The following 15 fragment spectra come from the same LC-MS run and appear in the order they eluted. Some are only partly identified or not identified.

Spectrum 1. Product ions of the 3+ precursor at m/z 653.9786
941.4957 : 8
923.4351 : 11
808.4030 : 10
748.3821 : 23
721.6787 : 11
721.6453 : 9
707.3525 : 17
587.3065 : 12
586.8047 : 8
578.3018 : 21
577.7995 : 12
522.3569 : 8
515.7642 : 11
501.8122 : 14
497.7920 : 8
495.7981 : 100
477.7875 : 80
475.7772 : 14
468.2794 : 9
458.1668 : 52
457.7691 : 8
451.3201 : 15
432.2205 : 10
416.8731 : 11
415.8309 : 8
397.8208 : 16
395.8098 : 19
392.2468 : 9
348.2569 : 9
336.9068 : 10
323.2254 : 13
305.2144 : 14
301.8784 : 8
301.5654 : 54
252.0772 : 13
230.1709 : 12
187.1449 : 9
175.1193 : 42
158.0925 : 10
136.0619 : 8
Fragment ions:
m/z 175.1193: y1 +R
m/z 432.2205: y3 +QE
m/z 392.2468: b1 +(+304.21)-S
m/z 707.3525: b4 +EAD
m/z 808.4030: b5 +T
m/z 158.0925: y1-NH3
m/z 577.7995: y10-H3PO4++
m/z 305.2144: whole tag
m/z 578.3018: y10-H3PO4++ isotope
Peptide: (+304.21)-SEADTLPRS(+79.97)GEQER via the M+1 peak (confidence 0.80); or another sequence or form (confidence 0.20)

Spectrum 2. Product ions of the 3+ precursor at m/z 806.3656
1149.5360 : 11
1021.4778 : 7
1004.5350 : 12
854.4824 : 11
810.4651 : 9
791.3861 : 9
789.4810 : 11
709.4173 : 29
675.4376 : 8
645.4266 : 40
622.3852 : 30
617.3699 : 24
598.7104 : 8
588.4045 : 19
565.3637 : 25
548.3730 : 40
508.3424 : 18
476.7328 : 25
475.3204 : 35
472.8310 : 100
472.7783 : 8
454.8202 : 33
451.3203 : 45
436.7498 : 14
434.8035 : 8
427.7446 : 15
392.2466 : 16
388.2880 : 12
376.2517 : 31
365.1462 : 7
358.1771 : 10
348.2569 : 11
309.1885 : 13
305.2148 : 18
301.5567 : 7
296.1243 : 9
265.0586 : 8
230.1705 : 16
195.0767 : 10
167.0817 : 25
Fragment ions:
m/z 451.3203: y1 +K(+304.21)
m/z 548.3730: y2 +P
m/z 645.4266: y3 +P
m/z 789.4810: y5 +GS
m/z 392.2466: b1 +(+304.21)-S
m/z 358.1771: b3++ +RS(+79.97)
m/z 617.3699: b3-H3PO4
m/z 309.1885: b3-H3PO4++
m/z 476.7328: b6-H3PO4++
m/z 305.2148: whole tag
Peptide: (+304.21)-SRS(+79.97)PGT(+79.97)PAGEGS(+79.97)GSPPK(+304.21) (confidence 0.75); or (+304.21)-SRS(+79.97)PGT(+79.97)PAGEGSGS(+79.97)PPK(+304.21) (confidence 0.10); or another sequence or form (confidence 0.15)
Protein: Alpha-adducin (Add1, Q9QYC0) | Location: 353-369

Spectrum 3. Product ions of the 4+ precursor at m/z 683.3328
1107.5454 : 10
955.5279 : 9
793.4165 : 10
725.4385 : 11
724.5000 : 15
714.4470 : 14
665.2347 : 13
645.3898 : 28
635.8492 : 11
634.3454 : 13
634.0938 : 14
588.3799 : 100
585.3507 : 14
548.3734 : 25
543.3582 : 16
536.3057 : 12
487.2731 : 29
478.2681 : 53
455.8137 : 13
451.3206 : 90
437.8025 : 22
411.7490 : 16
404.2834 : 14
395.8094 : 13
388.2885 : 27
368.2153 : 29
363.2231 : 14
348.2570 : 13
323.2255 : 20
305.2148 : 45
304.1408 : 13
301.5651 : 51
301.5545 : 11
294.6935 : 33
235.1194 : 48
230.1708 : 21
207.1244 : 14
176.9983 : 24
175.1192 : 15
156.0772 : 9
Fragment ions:
m/z 451.3206: y1 +K(+304.21)
m/z 588.3799: y2 +H
m/z 294.6935: y2++
m/z 725.4385: y3 +H
m/z 363.2231: y3++
m/z 411.7490: y4++ +P
m/z 404.2834: b1 +(+304.21)-V
m/z 543.3582: b2-NH3
m/z 955.5279: b6-H3PO4
m/z 478.2681: b6-H3PO4++
m/z 305.2148: whole tag
Peptide: (+304.21)-VRPNS(+79.97)DLSNSTGQS(+79.97)PHHK(+304.21) via the M+1 peak (confidence 0.40); or (+304.21)-VRPNSDLS(+79.97)NSTGQS(+79.97)PHHK(+304.21) via the M+1 peak (confidence 0.10); or (+304.21)-VRPNSDLSNS(+79.97)TGQS(+79.97)PHHK(+304.21) via the M+1 peak (confidence 0.10); or (+304.21)-VRPNS(+79.97)DLSNS(+79.97)TGQSPHHK(+304.21) via the M+1 peak (confidence 0.05); or another sequence or form (confidence 0.35)

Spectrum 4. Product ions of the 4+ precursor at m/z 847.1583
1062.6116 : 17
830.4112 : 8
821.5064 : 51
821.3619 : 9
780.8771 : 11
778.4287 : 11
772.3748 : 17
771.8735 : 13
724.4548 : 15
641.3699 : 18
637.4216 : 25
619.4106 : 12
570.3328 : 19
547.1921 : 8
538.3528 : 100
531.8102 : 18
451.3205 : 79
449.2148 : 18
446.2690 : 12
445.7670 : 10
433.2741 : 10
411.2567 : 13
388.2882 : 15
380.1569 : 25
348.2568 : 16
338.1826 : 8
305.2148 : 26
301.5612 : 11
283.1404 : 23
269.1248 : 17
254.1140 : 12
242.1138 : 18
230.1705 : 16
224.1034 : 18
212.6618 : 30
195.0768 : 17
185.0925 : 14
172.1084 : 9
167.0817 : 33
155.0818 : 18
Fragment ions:
m/z 451.3205: y1 +K(+304.21)
m/z 538.3528: y2 +S
m/z 637.4216: y3 +V
m/z 724.4548: y4 +S
m/z 821.5064: y5 +P
m/z 411.2567: y5++
m/z 1062.6116: y8 +PGS
m/z 531.8102: y8++
m/z 433.2741: b2 +(+304.21)-GA
m/z 570.3328: b3 +H
m/z 641.3699: b4 +A
m/z 778.4287: b5 +H
m/z 619.4106: y3-H2O
m/z 445.7670: y6-H2O++
m/z 155.0818: int(GP)
m/z 167.0817: int(SP-H2O)
m/z 185.0925: int(SP)
m/z 224.1034: int(PGS-H2O)
m/z 242.1138: int(PGS)
m/z 283.1404: int(PGQ)
m/z 547.1921: int(PS(+79.97)PGQ)
m/z 305.2148: whole tag
m/z 446.2690: y6-H2O++ isotope
Peptide: (+304.21)-GAHAHS(+79.97)GPTSAGSSSVPS(+79.97)PGQPGSPSVSK(+304.21) via the M+2 peak (confidence 0.10); or (+304.21)-GAHAHSGPTSAGSSS(+79.97)VPS(+79.97)PGQPGSPSVSK(+304.21) via the M+2 peak (confidence 0.10); or (+304.21)-GAHAHSGPTS(+79.97)AGSSSVPS(+79.97)PGQPGSPSVSK(+304.21) via the M+2 peak (confidence 0.10); or (+304.21)-GAHAHSGPTSAGSS(+79.97)SVPS(+79.97)PGQPGSPSVSK(+304.21) via the M+2 peak (confidence 0.10); or another sequence or form (confidence 0.60)

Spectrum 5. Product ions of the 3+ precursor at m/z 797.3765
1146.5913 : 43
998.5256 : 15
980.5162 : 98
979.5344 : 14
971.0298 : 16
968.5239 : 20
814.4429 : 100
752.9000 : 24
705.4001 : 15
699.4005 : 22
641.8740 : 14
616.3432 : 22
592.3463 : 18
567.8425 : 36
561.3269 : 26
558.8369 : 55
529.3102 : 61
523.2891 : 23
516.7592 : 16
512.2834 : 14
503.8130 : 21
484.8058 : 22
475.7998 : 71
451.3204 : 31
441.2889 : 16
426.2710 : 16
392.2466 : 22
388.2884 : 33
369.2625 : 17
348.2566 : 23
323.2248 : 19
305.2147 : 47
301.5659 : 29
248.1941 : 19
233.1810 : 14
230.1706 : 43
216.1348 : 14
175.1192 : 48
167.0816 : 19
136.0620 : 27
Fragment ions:
m/z 175.1192: y1 +R
m/z 529.3102: y5
m/z 616.3432: y6 +S
m/z 814.4429: y8 +PT
m/z 392.2466: b1 +(+304.21)-S
m/z 441.2889: b3++ +GK(+304.21)
m/z 512.2834: y5-NH3
m/z 980.5162: y10-H3PO4
m/z 475.7998: b4-H3PO4++
m/z 305.2147: whole tag
Peptide: (+304.21)-SGK(+304.21)S(+79.97)PS(+79.97)PS(+79.97)PTSPGSLR (confidence 0.95)
Cleavages seen: 6 of 15 | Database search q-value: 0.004 | Protein: Serine/threonine-protein kinase DCLK1 (Dclk1, Q9JLM8) | Location: 327-342

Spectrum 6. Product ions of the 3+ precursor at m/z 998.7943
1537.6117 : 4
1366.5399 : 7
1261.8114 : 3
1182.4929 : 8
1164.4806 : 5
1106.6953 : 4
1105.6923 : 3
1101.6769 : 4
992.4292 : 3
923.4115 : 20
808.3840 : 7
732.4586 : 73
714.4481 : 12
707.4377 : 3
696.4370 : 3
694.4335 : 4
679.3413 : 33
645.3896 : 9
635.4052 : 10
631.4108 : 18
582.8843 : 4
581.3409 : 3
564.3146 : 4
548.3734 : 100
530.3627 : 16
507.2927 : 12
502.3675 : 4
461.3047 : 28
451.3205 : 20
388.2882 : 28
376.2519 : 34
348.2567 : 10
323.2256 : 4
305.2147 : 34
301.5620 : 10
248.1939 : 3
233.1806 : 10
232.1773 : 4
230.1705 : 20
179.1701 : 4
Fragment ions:
m/z 451.3205: y1 +K(+304.21)
m/z 548.3734: y2 +P
m/z 635.4052: y3 +S
m/z 732.4586: y4 +P
m/z 582.8843: y5++ +K(+304.21)
m/z 1261.8114: y6 +P
m/z 631.4108: y6++
m/z 376.2519: b1 +(+304.21)-A
m/z 507.2927: b2 +M
m/z 564.3146: b3 +G
m/z 679.3413: b4 +D
m/z 808.3840: b5 +E
m/z 923.4115: b6 +D
m/z 1182.4929: b9 +SGD
m/z 530.3627: y2-H2O
m/z 714.4481: y4-H2O
m/z 992.4292: b7-H2O
m/z 1164.4806: b9-H2O
m/z 1366.5399: b11-H3PO4
m/z 348.2567: a1
m/z 305.2147: whole tag
Peptide: (+304.21)-AMGDEDSGDS(+79.97)DTS(+79.97)PK(+304.21)PSPK(+304.21) via the M+1 peak (confidence 0.60); or (+304.21)-AMGDEDS(+79.97)GDSDTS(+79.97)PK(+304.21)PSPK(+304.21) via the M+1 peak (confidence 0.15); or (+304.21)-AMGDEDSGDSDT(+79.97)S(+79.97)PK(+304.21)PSPK(+304.21) via the M+1 peak (confidence 0.10); or (+304.21)-AMGDEDSGDS(+79.97)DT(+79.97)SPK(+304.21)PSPK(+304.21) via the M+1 peak (confidence 0.05)
Protein: Disks large-associated protein 1 (Dlgap1, Q9D415) | Location: 356-374

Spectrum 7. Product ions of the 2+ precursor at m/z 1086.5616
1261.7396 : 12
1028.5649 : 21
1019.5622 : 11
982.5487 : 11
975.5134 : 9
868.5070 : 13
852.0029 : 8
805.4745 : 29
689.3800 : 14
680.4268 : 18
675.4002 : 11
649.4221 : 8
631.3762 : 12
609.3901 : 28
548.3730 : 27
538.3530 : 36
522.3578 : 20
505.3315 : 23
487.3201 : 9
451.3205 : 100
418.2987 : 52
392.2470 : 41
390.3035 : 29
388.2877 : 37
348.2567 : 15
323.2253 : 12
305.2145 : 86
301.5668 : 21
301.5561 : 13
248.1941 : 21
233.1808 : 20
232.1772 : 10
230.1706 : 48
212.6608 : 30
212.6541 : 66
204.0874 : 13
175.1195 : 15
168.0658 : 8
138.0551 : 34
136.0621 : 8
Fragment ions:
m/z 451.3205: y1 +K(+304.21)
m/z 538.3530: y2 +S
m/z 609.3901: y3 +A
m/z 680.4268: y4 +A
m/z 868.5070: y6 +ST
m/z 982.5487: y7 +N
m/z 418.2987: b1 +(+304.21)-L
m/z 505.3315: b2 +S
m/z 487.3201: b2-H2O
m/z 675.4002: b4-H3PO4
m/z 390.3035: a1
m/z 305.2145: whole tag
Peptide: (+304.21)-LSTS(+79.97)SETVNSTAASK(+304.21) via the M+1 peak (confidence 0.45); or (+304.21)-LST(+79.97)SSETVNSTAASK(+304.21) via the M+1 peak (confidence 0.30); or (+304.21)-LSTSS(+79.97)ETVNSTAASK(+304.21) via the M+1 peak (confidence 0.20)
Protein: Neuronal tyrosine-phosphorylated phosphoinositide-3-kinase adapter 2 (Nyap2, Q8BM65) | Location: 151-165

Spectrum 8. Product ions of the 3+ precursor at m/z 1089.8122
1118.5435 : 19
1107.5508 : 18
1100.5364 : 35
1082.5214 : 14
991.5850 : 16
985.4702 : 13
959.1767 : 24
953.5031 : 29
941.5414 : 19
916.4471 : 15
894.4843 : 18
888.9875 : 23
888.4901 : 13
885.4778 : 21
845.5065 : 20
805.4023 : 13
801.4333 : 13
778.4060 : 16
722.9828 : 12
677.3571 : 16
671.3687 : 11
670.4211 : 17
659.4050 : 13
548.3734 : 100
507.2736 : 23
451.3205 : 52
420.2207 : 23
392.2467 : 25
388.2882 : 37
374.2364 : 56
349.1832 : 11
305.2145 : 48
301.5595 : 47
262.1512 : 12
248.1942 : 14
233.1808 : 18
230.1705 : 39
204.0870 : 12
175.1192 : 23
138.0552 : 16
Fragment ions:
m/z 175.1192: y1 +R
m/z 262.1512: y2 +S
m/z 349.1832: y3 +S
m/z 420.2207: y4 +A
m/z 677.3571: y7 +GSI
m/z 778.4060: y8 +T
m/z 392.2467: b1 +(+304.21)-S
m/z 1118.5435: y12-H3PO4
m/z 805.4023: b5-H3PO4
m/z 305.2145: whole tag
Peptide: (+304.21)-SNST(+79.97)ETLS(+79.97)PAK(+304.21)S(+79.97)PSSS(+79.97)TGSIASSR (confidence 0.20); or (+304.21)-SNST(+79.97)ETLS(+79.97)PAK(+304.21)S(+79.97)PSS(+79.97)STGSIASSR (confidence 0.15); or (+304.21)-SNST(+79.97)ETLS(+79.97)PAK(+304.21)S(+79.97)PS(+79.97)SSTGSIASSR (confidence 0.10); or (+304.21)-SNSTET(+79.97)LS(+79.97)PAK(+304.21)S(+79.97)PSSS(+79.97)TGSIASSR (confidence 0.10); or another sequence or form (confidence 0.45)

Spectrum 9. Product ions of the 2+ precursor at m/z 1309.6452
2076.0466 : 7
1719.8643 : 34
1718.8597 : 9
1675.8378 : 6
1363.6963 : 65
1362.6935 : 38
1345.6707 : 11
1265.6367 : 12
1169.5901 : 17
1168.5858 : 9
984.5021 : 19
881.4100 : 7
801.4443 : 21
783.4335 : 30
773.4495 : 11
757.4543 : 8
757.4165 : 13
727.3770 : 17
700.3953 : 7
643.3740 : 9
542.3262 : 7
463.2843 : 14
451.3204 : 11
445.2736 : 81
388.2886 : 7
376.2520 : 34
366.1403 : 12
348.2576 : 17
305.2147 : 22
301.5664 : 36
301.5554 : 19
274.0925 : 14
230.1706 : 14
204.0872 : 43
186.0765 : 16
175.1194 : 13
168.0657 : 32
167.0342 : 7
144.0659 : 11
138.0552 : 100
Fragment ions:
m/z 175.1194: y1 +R
m/z 984.5021: y11
m/z 1168.5858: y13 +PS
m/z 1265.6367: y14 +P
m/z 1362.6935: y15 +P
m/z 1718.8597: y19
m/z 376.2520: b1 +(+304.21)-A
m/z 1345.6707: y15-NH3
m/z 445.2736: b2-H3PO4
m/z 542.3262: b3-H3PO4
m/z 643.3740: b4-H3PO4
m/z 700.3953: b5-H3PO4
m/z 801.4443: b6-H3PO4
m/z 881.4100: b6-H2O
m/z 348.2576: a1
m/z 305.2147: whole tag
m/z 1169.5901: y13 isotope
m/z 1363.6963: y15 isotope
m/z 1719.8643: y19 isotope
Peptide: (+304.21)-AS(+79.97)PTGTPGTTPPPSPGGGVGGAAWR via the M+1 peak (confidence 0.50); or (+304.21)-ASPT(+79.97)GTPGTTPPPSPGGGVGGAAWR via the M+1 peak (confidence 0.30); or (+304.21)-ASPTGT(+79.97)PGTTPPPSPGGGVGGAAWR via the M+1 peak (confidence 0.10)
Protein: Serine/threonine-protein kinase BRSK1 (Brsk1, Q5RJI5) | Location: 526-550

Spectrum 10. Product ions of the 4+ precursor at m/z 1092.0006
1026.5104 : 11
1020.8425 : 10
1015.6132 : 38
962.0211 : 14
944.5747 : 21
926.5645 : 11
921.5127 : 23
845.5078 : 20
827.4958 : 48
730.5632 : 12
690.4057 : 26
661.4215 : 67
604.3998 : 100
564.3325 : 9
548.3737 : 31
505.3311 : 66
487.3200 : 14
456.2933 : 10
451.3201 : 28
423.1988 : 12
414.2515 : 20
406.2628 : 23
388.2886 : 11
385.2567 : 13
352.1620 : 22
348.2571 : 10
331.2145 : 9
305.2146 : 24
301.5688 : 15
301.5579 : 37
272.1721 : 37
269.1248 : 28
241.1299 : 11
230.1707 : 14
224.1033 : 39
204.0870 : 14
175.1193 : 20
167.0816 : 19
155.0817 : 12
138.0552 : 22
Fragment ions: no ion series assigned
Peptide: unassigned

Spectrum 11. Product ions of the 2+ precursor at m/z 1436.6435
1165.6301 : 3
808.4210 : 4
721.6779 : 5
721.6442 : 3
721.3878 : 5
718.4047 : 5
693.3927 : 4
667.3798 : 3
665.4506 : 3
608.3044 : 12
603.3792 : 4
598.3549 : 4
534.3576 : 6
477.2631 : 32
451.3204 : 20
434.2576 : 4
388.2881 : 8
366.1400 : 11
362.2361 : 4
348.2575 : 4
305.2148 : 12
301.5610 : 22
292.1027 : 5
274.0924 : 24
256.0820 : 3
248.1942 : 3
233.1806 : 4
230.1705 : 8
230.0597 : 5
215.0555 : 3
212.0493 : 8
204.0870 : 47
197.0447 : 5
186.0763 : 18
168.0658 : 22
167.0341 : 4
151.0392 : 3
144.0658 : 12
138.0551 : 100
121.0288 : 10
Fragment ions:
m/z 451.3204: y1 +K(+304.21)
m/z 598.3549: y2 +M(+15.99)
m/z 362.2361: b1 +(+304.21)-G
m/z 477.2631: b2 +D
m/z 608.3044: b3 +M
m/z 721.3878: b4 +I
m/z 808.4210: b5 +S
m/z 534.3576: y2-CH4SO
m/z 667.3798: y3-H3PO4
m/z 693.3927: a4
m/z 305.2148: whole tag
Peptide: (+304.21)-GDMISQS(+79.97)GLSNSTESLDS(+79.97)M(+15.99)K(+304.21) via the M+1 peak (confidence 0.20); or (+304.21)-GDMISQSGLS(+79.97)NSTESLDS(+79.97)M(+15.99)K(+304.21) via the M+1 peak (confidence 0.15); or (+304.21)-GDMISQSGLSNSTES(+79.97)LDS(+79.97)M(+15.99)K(+304.21) via the M+1 peak (confidence 0.10); or (+304.21)-GDMISQSGLSNS(+79.97)TESLDS(+79.97)M(+15.99)K(+304.21) via the M+1 peak (confidence 0.10); or another sequence or form (confidence 0.45)

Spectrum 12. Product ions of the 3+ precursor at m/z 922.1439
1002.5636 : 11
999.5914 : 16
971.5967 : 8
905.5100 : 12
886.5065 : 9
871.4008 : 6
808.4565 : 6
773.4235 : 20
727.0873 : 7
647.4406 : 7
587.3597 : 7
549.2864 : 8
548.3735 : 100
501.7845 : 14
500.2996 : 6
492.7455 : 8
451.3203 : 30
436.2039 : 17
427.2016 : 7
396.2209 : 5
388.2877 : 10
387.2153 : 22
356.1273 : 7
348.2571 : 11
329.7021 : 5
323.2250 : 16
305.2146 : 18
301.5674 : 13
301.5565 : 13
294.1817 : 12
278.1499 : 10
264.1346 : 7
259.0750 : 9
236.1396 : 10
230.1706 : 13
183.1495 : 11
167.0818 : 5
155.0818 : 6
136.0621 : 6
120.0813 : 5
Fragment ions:
m/z 451.3203: y1 +K[+304.2071]
m/z 548.3735: y2 +P
m/z 647.4406: y3 +V
m/z 808.4565: y4 +C[+58.0055]
m/z 905.5100: y5 +P
m/z 1002.5636: y6 +P
m/z 501.7845: y6++
m/z 871.4008: b5
m/z 436.2039: b5++
m/z 492.7455: b6++ +I
m/z 549.2864: b7++ +I
m/z 396.2209: y4-NH3++
m/z 587.3597: b3-H3PO4
m/z 294.1817: b3-H3PO4++
m/z 329.7021: b4-H3PO4++
m/z 773.4235: b5-H3PO4
m/z 387.2153: b5-H3PO4++
m/z 427.2016: b5-H2O++
m/z 886.5065: b6-H3PO4
m/z 999.5914: b7-H3PO4
m/z 500.2996: b7-H3PO4++
m/z 259.0750: int(PC[+58.0055])
m/z 356.1273: int(PPC[+58.0055])
m/z 305.2146: whole tag
Peptide: [+304.2071]-RGS[+79.9663]ADIIPLTATT[+79.9663]PPC[+58.0055]VPK[+304.2071] via the M+1 peak (confidence 0.60); or [+304.2071]-RGS[+79.9663]ADIIPLT[+79.9663]ATTPPC[+58.0055]VPK[+304.2071] via the M+1 peak (confidence 0.15); or [+304.2071]-RGS[+79.9663]ADIIPLTAT[+79.9663]TPPC[+58.0055]VPK[+304.2071] via the M+1 peak (confidence 0.10)
Protein: SH3 and PX domain-containing protein 2A (Sh3pxd2a, O89032) | Location: 810-828

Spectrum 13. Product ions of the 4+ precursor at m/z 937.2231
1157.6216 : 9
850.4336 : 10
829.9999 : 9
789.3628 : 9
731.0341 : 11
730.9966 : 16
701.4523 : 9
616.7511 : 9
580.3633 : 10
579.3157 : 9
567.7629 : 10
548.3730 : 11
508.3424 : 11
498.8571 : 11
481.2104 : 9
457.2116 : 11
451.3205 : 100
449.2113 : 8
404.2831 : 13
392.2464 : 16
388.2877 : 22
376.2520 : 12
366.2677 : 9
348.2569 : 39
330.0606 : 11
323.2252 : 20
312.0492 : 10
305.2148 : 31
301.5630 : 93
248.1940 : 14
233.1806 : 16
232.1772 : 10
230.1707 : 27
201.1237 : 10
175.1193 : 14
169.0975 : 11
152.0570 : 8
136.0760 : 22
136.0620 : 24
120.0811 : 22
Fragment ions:
m/z 451.3205: y1 +K(+304.21)
m/z 498.8571: y3++ +LK(+304.21)
m/z 701.4523: y6++ +YLE
m/z 829.9999: y8++ +QE
m/z 376.2520: b1 +(+304.21)-A
m/z 481.2104: b5++
m/z 616.7511: b8-H3PO4++
m/z 348.2569: a1
m/z 136.0760: imm. Y
m/z 305.2148: whole tag
Peptide: (+304.21)-ARS(+79.97)M(+15.99)DSS(+79.97)DLSDGAVTLQEYLELK(+304.21)K(+304.21) via the M+1 peak (confidence 0.45); or (+304.21)-ARS(+79.97)M(+15.99)DS(+79.97)SDLSDGAVTLQEYLELK(+304.21)K(+304.21) via the M+1 peak (confidence 0.35); or (+304.21)-ARSM(+15.99)DS(+79.97)S(+79.97)DLSDGAVTLQEYLELK(+304.21)K(+304.21) via the M+1 peak (confidence 0.05); or another sequence or form (confidence 0.15)
Protein: ARF GTPase-activating protein GIT1 (Git1, Q68FF6) | Location: 417-440

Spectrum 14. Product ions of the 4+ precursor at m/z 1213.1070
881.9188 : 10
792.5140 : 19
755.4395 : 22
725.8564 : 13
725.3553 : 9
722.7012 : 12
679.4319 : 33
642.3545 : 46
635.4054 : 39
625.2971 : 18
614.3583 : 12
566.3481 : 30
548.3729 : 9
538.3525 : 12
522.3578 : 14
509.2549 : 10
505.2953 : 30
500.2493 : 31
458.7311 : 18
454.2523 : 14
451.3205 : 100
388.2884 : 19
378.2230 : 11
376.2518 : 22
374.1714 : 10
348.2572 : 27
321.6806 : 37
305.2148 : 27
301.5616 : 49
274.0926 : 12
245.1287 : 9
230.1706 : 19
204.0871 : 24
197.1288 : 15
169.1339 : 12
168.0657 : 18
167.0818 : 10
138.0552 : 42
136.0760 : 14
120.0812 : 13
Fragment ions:
m/z 451.3205: y1 +K[+304.2071]
m/z 566.3481: y2 +D
m/z 679.4319: y3 +I
m/z 792.5140: y4 +I
m/z 376.2518: b1 +[+304.2071]-A
m/z 505.2953: b2 +E
m/z 642.3545: b3 +H
m/z 321.6806: b3++
m/z 755.4395: b4 +I
m/z 378.2230: b4++
m/z 458.7311: b5++ +C[+58.0055]
m/z 509.2549: b6++ +T
m/z 500.2493: b6-H2O++
m/z 625.2971: b8-H3PO4++
m/z 725.3553: b10-H3PO4++
m/z 881.9188: b13-H3PO4++
m/z 348.2572: a1
m/z 614.3583: a3
m/z 169.1339: int(PV-CO)
m/z 197.1288: int(PV)
m/z 245.1287: int(PF)
m/z 374.1714: int(PFE)
m/z 120.0812: imm. F
m/z 136.0760: imm. Y
m/z 305.2148: whole tag
m/z 725.8564: b10-H3PO4++ isotope
Peptide: [+304.2071]-AEHIC[+58.0055]TYS[+79.9663]LSPSELPVASVEK[+304.2071]DSPES[+79.9663]PFEVIIDK[+304.2071] via the M+2 peak (confidence 0.20); or [+304.2071]-AEHIC[+58.0055]TYS[+79.9663]LSPSELPVASVEK[+304.2071]DS[+79.9663]PESPFEVIIDK[+304.2071] via the M+2 peak (confidence 0.20); or [+304.2071]-AEHIC[+58.0055]T[+79.9663]YSLSPSELPVASVEK[+304.2071]DSPES[+79.9663]PFEVIIDK[+304.2071] via the M+2 peak (confidence 0.15); or [+304.2071]-AEHIC[+58.0055]T[+79.9663]YSLSPSELPVASVEK[+304.2071]DS[+79.9663]PESPFEVIIDK[+304.2071] via the M+2 peak (confidence 0.10); or another sequence or form (confidence 0.35)

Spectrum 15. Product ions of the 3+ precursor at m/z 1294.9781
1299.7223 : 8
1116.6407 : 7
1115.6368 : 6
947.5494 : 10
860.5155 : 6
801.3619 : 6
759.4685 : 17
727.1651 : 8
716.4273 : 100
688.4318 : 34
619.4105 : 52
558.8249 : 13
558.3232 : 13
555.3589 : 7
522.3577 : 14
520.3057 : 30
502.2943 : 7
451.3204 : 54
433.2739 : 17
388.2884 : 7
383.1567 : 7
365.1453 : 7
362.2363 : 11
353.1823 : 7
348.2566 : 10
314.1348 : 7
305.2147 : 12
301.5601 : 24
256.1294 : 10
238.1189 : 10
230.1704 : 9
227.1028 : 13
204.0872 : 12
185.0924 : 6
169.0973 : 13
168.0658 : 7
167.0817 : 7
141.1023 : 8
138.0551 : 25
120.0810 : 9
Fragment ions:
m/z 451.3204: y1 +K(+304.21)
m/z 522.3577: y2 +A
m/z 619.4105: y3 +P
m/z 362.2363: b1 +(+304.21)-G
m/z 433.2739: b2 +A
m/z 520.3057: b3 +S
m/z 716.4273: b5 +PV
m/z 688.4318: y4-H3PO4
m/z 759.4685: y5-H3PO4
m/z 860.5155: y6-H3PO4
m/z 947.5494: y7-H3PO4
m/z 1115.6368: y9-H3PO4
m/z 558.3232: y9-H3PO4++
m/z 1299.7223: y11-H3PO4
m/z 502.2943: b3-H2O
m/z 141.1023: int(AP-CO)
m/z 167.0817: int(SP-H2O)
m/z 169.0973: int(AP)
m/z 185.0924: int(SP)
m/z 227.1028: int(PE)
m/z 238.1189: int(ASP-H2O)
m/z 256.1294: int(ASP)
m/z 353.1823: int(APSP)
m/z 120.0810: imm. F
m/z 305.2147: whole tag
m/z 558.8249: y9-H3PO4++ isotope
m/z 1116.6407: y9-H3PO4 isotope
Peptide: (+304.21)-GASPVPES(+79.97)SLTADLLSVDAFAAPSPASTAS(+79.97)PAK(+304.21) via the M+2 peak (confidence 0.45); or (+304.21)-GASPVPESS(+79.97)LTADLLSVDAFAAPSPASTAS(+79.97)PAK(+304.21) via the M+2 peak (confidence 0.25); or (+304.21)-GASPVPESSLT(+79.97)ADLLSVDAFAAPSPASTAS(+79.97)PAK(+304.21) via the M+2 peak (confidence 0.10); or (+304.21)-GASPVPESSLTADLLS(+79.97)VDAFAAPSPASTAS(+79.97)PAK(+304.21) via the M+2 peak (confidence 0.10); or another sequence or form (confidence 0.10)
Protein: Clathrin coat assembly protein AP180 (Snap91, Q61548) | Location: 598-630

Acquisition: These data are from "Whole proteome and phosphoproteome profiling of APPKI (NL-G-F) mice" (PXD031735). The sample was taken from Mus musculus. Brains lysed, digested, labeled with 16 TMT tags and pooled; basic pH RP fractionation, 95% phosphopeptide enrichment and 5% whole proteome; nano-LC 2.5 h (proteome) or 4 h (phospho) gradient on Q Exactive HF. Conditions of this sample: material: brain. The protein sample was treated with trypsin for digestion. The instrument was Q Exactive HF, and the fragmentation method was HCD.